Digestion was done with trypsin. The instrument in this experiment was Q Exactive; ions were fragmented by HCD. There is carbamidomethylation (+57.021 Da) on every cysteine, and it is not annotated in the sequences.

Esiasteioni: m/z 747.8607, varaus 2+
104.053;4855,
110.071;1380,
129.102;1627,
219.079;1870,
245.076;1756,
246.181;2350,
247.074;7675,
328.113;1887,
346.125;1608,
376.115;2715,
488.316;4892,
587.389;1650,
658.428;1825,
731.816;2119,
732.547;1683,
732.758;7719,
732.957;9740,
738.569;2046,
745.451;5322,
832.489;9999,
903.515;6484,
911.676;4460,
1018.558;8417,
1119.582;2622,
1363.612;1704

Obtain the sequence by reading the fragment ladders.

Precursor record: m/z 747.8607 | charge 2+ | neutral mass 1493.707 Da.

y series, C-terminal end first, starting from the mass of water plus a proton (19.018):
y2 246.181: +227.163 = a gap (could be K + V, in either order)
y? 488.316: +242.135 = a gap (could be E + L/I, or K + N, in either order)
y? 587.389: +99.073 = V
y? 658.428: +71.039 = A
y? 745.451: +87.023 = S
y? 832.489: +87.038 = S
y? 903.515: +71.026 = A
y? 1018.558: +115.043 = D
Interval from the last y ion to the full peptide (MH+): 476.16 = an unresolved gap

For the b series, read from the N-terminus and start from a proton (1.007):
b2 247.074: +246.067 = a gap (could be D + M, in either order)
b3 376.115: +129.041 = E

Joining the ladders at b 376.115 and y 1018.558: 101.05 = T

That gives <gap 246.067>ETDASSAV<gap 242.135><gap 227.163>; these steps do not settle the rest.

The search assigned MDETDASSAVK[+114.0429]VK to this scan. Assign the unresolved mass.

The gap of 246.067 is MD, calculated 246.067.
The gap of 242.135 is K[+114.0429], calculated 242.138.
The gap of 227.163 is VK, calculated 227.163.
The peptide's calculated mass is 1493.703 Da.

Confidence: 99%
Annotated peaks:
y7	832.489
y9	1018.558
b2	247.074
y8	903.515
y6	745.451
y3	488.316
M immonium	104.053
b3	376.115
y10	1119.582
y2	246.181
DET-H2O internal	328.113
a2	219.079
y5	658.428
DE internal	245.076
y4	587.389
y1-H2O	129.102
DET internal	346.125